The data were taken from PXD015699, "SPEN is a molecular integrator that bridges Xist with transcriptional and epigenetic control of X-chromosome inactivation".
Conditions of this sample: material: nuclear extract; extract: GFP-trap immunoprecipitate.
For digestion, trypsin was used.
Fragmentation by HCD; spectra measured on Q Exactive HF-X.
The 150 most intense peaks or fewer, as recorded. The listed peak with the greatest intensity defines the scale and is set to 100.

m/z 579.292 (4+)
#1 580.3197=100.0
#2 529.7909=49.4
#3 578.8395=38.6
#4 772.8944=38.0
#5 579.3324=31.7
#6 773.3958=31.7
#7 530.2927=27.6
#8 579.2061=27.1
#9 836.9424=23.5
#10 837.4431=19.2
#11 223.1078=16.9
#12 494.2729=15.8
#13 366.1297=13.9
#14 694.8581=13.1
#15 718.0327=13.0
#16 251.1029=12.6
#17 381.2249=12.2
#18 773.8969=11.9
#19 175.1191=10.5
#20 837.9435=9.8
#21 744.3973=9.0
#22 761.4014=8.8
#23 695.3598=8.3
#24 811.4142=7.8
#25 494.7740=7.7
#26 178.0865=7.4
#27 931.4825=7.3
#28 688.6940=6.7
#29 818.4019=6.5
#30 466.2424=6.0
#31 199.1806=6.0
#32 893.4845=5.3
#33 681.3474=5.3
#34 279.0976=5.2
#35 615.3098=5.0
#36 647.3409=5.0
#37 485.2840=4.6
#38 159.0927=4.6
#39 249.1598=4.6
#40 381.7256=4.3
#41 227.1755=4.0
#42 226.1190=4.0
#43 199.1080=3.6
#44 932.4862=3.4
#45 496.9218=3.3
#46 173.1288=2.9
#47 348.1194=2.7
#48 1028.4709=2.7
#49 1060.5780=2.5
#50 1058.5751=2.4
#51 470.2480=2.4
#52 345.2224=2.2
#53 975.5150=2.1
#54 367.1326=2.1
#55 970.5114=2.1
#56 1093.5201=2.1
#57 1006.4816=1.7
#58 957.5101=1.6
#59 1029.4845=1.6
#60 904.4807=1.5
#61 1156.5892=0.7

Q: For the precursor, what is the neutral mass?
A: The m/z less the proton mass (1.00728), all multiplied by 4, is 2313.139 Da.

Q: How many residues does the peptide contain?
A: Residue count: 20.

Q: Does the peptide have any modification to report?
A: No, there is none to report.

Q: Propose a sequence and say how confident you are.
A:
- YSDYIKGSNLDAPEPYRIGR [99%]

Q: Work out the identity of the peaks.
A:
175.1191,y1
223.1078,a2
251.1029,b2
279.0976,DY internal
345.2224,y3
348.1194,b3-H2O
366.1297,b3
367.1326,b3 isotope
381.2249,y6 2+
381.7256,y6 2+ isotope
494.2729,y8 2+
494.7740,y8 2+ isotope
529.7909,y9 2+
530.2927,y9 2+ isotope
688.6940,y18 3+
772.8944,y14 2+
773.3958,y14 2+ isotope
773.8969,y14 2+ 2nd isotope
836.9424,y15 2+
837.4431,y15 2+ isotope
837.9435,y15 2+ 2nd isotope
893.4845,y16 2+
970.5114,y8-NH3
1028.4709,b9
1058.5751,y9

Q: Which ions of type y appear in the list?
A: y1, y3, y6, y8, y9, y14, y15, y16 and y18.

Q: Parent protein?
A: DNA (cytosine-5)-methyltransferase 1 (Dnmt1, P13864), residues 980 to 999.